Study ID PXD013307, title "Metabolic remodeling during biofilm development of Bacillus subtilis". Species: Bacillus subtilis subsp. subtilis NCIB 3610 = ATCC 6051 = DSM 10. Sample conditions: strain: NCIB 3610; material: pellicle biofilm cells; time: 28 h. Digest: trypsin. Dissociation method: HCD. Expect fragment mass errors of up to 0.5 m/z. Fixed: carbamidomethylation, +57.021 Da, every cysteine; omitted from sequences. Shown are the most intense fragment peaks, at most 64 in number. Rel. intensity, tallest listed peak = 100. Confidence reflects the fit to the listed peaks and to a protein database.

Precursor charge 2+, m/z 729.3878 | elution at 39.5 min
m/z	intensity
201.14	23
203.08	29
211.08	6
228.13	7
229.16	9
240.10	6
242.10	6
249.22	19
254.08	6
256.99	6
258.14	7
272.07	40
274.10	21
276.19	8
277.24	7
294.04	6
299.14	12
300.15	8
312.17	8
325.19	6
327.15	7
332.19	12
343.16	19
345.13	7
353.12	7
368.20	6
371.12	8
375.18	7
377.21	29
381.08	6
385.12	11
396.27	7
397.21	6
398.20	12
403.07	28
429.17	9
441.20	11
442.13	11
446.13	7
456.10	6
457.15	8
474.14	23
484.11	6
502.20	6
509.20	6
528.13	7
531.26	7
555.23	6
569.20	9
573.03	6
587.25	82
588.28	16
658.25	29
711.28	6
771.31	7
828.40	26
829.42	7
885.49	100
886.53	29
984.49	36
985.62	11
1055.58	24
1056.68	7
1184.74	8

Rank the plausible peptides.
AMAEAVGGLAPITEK
Match probability: 0.99

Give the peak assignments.
b2 = 203.08, b3-17 = 256.99, y2-18 = 258.14, b3 = 274.10, y2 = 276.19, a4 = 375.18, y3 = 377.21, b4-18 = 385.12, b4 = 403.07, a5 = 446.13, b5-18 = 456.10, b5-17 = 457.15, b5 = 474.14, b6-18 = 555.23, y5-18 = 569.20, y5 = 587.25, y5+i = 588.28, y6 = 658.25, y7 = 771.31, y8 = 828.40, y8+i = 829.42, y9 = 885.49, y9+i = 886.53, y10 = 984.49, y10+i = 985.62, y11 = 1055.58, y11+i = 1056.68

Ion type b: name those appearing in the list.
b2, b3, b4 and b5.